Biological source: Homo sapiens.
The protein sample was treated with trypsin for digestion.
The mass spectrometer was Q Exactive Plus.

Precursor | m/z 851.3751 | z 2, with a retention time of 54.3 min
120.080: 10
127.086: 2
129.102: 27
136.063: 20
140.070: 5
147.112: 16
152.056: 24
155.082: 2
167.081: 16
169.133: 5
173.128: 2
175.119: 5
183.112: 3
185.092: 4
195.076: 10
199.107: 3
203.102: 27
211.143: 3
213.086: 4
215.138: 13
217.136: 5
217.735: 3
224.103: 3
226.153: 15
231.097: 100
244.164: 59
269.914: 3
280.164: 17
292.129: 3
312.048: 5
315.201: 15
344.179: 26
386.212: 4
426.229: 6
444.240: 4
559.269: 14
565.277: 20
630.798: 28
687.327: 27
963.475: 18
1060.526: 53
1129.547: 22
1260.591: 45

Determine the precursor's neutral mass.
1700.736 Da = 2 × (m/z − 1.00728).

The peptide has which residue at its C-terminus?
K, that is, lysine.

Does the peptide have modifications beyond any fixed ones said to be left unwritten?
Yes, it carries phosphorylation on S5.

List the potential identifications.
{"TEIMS(ph)PLYQDEAPK": "confident"}

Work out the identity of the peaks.
y1 at 147.112, y2 at 244.164, y3 at 315.201, y4 at 444.240, y5 at 559.269, y6 at 687.327, y8 at 963.475, y9 at 1060.526, b2 at 231.097, b3 at 344.179, y1-H2O at 129.102, y2-H2O at 226.153, y4-H2O at 426.229, y10-H3PO4 at 1129.547, y10-H3PO4++ at 565.277, y11-H3PO4 at 1260.591, y11-H3PO4++ at 630.798, b2-H2O at 213.086, a2 at 203.102, internal-PL at 211.143, internal-YQ at 292.129

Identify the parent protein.
pre-rRNA 2'-O-ribose RNA methyltransferase FTSJ3 (FTSJ3, Q8IY81), residues 580 to 593.

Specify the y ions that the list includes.
y1, y2, y3, y4, y5, y6, y8 and y9.

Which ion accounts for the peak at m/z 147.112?
The peak at m/z 147.112 is assigned to y1, which represents the last residue (K), charge 1+.

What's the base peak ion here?
At m/z 231.097 the ion is b2, which denotes the first 2 residues (TE), charge 1+.